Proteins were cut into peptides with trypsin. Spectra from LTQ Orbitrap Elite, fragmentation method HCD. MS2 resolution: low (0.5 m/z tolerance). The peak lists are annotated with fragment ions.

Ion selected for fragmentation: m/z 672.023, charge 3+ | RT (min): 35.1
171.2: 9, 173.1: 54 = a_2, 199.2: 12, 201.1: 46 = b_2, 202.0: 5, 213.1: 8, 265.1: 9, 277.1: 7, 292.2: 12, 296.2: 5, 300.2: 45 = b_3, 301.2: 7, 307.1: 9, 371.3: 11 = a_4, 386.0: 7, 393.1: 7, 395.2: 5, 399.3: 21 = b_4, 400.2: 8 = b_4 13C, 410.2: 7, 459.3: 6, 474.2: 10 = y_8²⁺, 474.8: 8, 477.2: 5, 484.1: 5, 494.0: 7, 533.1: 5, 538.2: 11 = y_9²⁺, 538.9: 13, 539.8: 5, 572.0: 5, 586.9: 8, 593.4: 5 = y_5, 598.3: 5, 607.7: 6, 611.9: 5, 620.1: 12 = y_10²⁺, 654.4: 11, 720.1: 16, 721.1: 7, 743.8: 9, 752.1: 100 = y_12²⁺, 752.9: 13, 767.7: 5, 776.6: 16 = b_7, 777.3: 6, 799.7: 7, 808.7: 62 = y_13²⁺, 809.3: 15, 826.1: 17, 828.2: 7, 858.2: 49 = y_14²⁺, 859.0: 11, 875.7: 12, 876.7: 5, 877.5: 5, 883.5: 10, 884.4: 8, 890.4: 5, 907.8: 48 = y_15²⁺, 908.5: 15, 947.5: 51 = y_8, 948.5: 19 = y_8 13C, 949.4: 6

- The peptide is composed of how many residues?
  17 residues in total.

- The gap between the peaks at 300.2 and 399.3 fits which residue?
  Gap 99.1: valine (V), residue mass 99.1.

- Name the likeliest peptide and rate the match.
  SIVVLYTYKPQEEAM(ox)VK
Est. probability: 99%

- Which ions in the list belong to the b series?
  b2, b3, b4 and b7.

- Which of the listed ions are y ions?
  y5, y8, y9, y10, y12, y13, y14 and y15.